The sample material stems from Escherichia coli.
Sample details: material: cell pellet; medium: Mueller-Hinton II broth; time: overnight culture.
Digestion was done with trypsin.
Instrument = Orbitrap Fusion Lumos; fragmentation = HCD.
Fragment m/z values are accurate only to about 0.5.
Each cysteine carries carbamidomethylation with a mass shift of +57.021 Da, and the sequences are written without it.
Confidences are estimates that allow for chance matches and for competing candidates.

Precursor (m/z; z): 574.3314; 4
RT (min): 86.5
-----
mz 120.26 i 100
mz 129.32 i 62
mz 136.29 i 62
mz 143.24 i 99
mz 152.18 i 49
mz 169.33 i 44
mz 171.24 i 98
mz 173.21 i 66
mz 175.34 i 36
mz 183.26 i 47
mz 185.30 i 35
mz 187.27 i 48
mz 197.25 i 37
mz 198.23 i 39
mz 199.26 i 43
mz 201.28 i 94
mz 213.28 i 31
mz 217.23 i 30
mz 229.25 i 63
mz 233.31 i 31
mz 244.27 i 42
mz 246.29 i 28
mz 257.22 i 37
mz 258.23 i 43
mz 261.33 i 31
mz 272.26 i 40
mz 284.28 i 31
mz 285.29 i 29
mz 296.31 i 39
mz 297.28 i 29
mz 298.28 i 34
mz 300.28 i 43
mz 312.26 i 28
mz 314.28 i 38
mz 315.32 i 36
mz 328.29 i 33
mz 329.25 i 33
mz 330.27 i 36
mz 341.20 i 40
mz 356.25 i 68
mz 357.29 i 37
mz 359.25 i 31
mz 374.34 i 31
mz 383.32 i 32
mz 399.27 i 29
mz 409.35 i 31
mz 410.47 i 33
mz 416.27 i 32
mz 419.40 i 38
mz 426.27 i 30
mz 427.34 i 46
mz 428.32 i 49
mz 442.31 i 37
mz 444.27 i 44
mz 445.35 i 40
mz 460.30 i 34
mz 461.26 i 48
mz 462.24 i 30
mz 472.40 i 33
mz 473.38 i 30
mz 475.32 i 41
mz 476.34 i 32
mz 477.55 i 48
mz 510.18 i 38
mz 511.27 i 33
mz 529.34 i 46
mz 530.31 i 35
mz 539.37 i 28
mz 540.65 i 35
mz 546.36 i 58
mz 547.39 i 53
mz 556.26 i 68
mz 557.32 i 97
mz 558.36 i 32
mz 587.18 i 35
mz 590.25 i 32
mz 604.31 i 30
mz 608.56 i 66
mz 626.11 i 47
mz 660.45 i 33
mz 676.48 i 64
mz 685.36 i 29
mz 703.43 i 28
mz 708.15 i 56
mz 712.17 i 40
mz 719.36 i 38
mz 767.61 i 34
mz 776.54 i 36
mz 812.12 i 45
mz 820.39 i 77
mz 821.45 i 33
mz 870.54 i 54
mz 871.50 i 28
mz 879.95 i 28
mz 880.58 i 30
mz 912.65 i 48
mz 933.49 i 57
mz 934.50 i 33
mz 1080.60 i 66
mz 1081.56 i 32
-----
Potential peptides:
1. IDAATPVVLHFLM[Oxidation]PLIKPFR, 99%
Modified residues: oxidation on M13
Calculated mass: 2293.3021 Da
Matched intensity: 14%
Cleavages seen: 8 of 19
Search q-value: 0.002
From protein: Uncharacterized HTH-type transcriptional regulator YafC (yafC, P30864)
Residues: 97-116
Precursor neutral mass: 2293.296 Da
Order not shown by the fragments: I1-D2, A4-V8, H10-M13, P14-L15, I16-K17, P18-F19
Peak annotations: 120.26 imm(F), 229.25 b2, 708.15 y11(2+), 870.54 y7, 300.28 b3, 272.26 a3, 419.40 y3, 175.34 y1, 767.61 b8, 472.40 b5 or y11(3+), 660.45 y5, 880.58 b9, 871.50 y7 isotope